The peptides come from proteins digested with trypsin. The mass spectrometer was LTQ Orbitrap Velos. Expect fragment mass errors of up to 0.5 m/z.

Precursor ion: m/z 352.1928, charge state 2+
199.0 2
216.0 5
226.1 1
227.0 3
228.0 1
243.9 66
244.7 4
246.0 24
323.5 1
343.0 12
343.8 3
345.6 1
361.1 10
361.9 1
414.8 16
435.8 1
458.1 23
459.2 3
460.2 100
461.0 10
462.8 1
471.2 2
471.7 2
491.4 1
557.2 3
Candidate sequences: none found
Neutral mass: 702.371 Da